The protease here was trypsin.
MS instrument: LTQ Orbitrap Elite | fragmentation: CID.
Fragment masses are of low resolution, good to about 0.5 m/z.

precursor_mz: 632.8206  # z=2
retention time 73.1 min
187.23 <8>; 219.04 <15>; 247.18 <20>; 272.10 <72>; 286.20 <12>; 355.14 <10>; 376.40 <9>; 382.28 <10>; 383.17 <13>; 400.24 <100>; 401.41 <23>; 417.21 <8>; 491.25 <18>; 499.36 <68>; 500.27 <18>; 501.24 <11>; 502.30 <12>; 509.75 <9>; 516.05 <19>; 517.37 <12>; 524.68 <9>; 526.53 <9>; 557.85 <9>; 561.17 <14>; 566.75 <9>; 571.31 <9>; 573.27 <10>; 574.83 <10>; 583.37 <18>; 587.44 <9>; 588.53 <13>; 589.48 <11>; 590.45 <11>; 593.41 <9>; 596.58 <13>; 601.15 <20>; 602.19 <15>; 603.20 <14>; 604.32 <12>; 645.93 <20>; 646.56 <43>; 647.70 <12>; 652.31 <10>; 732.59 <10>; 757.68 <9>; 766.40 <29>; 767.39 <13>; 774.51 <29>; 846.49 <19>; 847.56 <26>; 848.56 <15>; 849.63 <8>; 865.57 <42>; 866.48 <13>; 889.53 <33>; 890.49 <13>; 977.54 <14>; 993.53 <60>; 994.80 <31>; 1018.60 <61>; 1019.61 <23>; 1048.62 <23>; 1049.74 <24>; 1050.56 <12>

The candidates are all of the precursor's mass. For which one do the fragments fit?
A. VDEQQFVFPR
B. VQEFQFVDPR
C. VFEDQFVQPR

Answer: C

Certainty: almost certain
Fragment ions: [(247.18, "b2+"), (272.10, "y2+"), (382.28, "y3-H2O+"), (400.24, "y3+"), (401.41, "y3+ 13C"), (491.25, "b4+"), (499.36, "y4+"), (500.27, "y4+ 13C"), (583.37, "y9++"), (646.56, "y5+"), (647.70, "y5+ 13C"), (766.40, "b6+"), (767.39, "b6+ 13C"), (774.51, "y6+"), (865.57, "b7+"), (866.48, "b7+ 13C"), (889.53, "y7+"), (890.49, "y7+ 13C"), (993.53, "b8+"), (1018.60, "y8+"), (1019.61, "y8+ 13C")]